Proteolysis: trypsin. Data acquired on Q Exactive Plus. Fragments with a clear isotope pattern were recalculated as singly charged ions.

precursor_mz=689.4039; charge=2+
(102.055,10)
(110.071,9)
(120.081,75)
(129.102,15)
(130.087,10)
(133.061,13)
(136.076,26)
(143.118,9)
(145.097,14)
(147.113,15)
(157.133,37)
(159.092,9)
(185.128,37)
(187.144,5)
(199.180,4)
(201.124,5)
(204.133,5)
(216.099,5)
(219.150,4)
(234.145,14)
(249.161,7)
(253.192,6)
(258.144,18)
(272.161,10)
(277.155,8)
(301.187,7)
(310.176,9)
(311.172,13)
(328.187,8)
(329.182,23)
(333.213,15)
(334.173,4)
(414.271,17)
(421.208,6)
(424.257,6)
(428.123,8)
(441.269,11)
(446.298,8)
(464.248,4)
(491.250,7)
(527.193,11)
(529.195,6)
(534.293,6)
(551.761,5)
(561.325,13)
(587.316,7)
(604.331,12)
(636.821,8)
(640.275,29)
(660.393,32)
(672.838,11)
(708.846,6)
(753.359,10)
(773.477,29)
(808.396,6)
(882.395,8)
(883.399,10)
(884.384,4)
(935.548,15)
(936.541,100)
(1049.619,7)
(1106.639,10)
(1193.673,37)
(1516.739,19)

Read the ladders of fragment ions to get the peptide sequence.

With a charge of 2+, the precursor at m/z 689.4039 amounts to 1376.793 Da as a neutral molecule.

Reading the y ions from the C-terminus, with water plus a proton (19.018) as the start:
y1 147.113: +128.095 = K
y2 234.145: +87.032 = S
y3 333.213: +99.068 = V
y4 446.298: +113.085 = L/I
y5 561.325: +115.027 = tentatively D
y6 660.393: +99.068 = V
y7 773.477: +113.084 = L/I
y8 936.541: +163.064 = Y
y9 1049.619: +113.078 = L/I
y10 1106.639: +57.020 = G
y11 1193.673: +87.034 = S
Interval from the last y ion to the full peptide (MH+): 184.13 = a gap that could be A + L/I

The b ladder begins at 1.007 (a proton) and is read from the N-terminus:
b2 185.128: +184.121 = a gap that could be A + L/I
b3 272.161: +87.033 = S
b4 329.182: +57.021 = G

So far the sequence reads <gap 184.121>SGLYLV<gap 115.027>LVSK, with masses in place of the unread parts. L = Leu or Ile.

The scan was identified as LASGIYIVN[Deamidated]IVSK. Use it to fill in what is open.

Gap 184.121 -> LA (184.121)
Gap 115.027 -> N[Deamidated] (115.027)
Whole peptide: calculated 1376.792 Da, measured 1376.793.

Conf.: confident
Peak labels: 147.113: y1 | 234.145: y2 | 333.213: y3 | 446.298: y4 | 561.325: y5 | 660.393: y6 | 773.477: y7 | 936.541: y8 | 1049.619: y9 | 1106.639: y10 | 1193.673: y11 | 185.128: b2 | 272.161: b3 | 329.182: b4 | 129.102: y1-H2O | 130.087: y1-NH3 | 311.172: b4-H2O | 424.257: b5-H2O | 587.316: b6-H2O | 157.133: a2 | 301.187: a4 | 216.099: internal ASG | 249.161: internal IY-CO | 258.144: internal SGI | 277.155: internal IY | 328.187: internal IVN[Deamidated] | 334.173: internal GIY | 421.208: internal SGIY | 441.269: internal IVN[Deamidated]I | 491.250: internal YIVN[Deamidated] | 136.076: imm. Y